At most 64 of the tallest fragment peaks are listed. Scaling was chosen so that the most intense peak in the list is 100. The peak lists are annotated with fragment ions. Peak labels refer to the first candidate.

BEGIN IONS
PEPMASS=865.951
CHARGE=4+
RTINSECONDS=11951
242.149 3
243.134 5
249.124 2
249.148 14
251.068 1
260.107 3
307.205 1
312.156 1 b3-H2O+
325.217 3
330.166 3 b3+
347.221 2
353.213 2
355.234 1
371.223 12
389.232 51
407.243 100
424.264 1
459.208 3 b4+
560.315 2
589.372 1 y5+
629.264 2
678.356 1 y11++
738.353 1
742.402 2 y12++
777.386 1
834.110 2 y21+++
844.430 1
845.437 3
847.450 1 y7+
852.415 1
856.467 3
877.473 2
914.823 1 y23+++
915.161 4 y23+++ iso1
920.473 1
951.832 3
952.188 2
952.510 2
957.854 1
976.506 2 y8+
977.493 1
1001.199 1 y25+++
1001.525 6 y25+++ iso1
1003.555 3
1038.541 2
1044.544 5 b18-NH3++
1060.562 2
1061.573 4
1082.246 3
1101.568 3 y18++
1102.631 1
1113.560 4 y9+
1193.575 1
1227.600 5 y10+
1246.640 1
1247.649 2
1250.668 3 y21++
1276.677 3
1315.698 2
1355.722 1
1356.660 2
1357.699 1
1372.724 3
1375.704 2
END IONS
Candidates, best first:
- TDLEMQIEGLKEELAYLKKNHEEEISTLR via the M+1 peak (90%)
Modifications: none | Elemental formula: C150H247N39O52S | Monoisotopic mass: 3458.7603 Da | Matched intensity: 16% | Backbone bonds with an ion: 12 of 28 | Protein match: Keratin, type I cytoskeletal 19 (KRT19, P08727) | Residues: 198-226 | Protein's organism: Homo sapiens

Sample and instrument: Material from Homo sapiens was analysed. The sample: material: colon mucosa biopsy; clinical group: rheumatoid arthritis, gastrointestinal healthy; method: label-free LC-MS/MS, Q Exactive Plus, positive DDA. Digestion of the proteins employed trypsin. The fragments were produced by HCD.